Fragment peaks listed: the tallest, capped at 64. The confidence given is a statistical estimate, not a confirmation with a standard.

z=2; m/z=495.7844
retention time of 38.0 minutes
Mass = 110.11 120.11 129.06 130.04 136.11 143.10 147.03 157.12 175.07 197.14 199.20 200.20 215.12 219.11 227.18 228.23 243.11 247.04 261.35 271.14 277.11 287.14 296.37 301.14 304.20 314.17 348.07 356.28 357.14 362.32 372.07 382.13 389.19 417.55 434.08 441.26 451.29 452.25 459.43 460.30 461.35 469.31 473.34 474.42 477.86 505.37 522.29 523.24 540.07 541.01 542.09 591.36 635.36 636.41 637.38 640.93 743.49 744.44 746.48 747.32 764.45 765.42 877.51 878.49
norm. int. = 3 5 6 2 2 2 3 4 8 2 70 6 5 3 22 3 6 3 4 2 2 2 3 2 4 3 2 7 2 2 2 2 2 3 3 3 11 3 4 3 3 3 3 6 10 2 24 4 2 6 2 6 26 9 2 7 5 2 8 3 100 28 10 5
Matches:
#1 LIELAFER | 0.99
Monoisotopic mass: 989.5546 Da
Precursor neutral mass: 989.554 Da
Order not fixed by the main ion series: none
Matched peaks:
764.45,y6
199.20,a2
765.42,y6 isotope
635.36,y5
522.29,y4
227.18,b2
451.29,y3
877.51,y7
636.41,y5 isotope
175.07,y1
746.48,y6-H2O
356.28,b3
120.11,immonium F
878.49,y7 isotope
157.12,y1-H2O
523.24,y4 isotope
304.20,y2
452.25,y3 isotope
469.31,b4
357.14,b3 isotope
287.14,y2-NH3

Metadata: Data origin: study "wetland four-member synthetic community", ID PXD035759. Enzyme used for proteolysis: trypsin. Instrument: LTQ Orbitrap Elite; fragmentation: HCD. Low-resolution MS/MS; allow 0.5 m/z on fragment masses.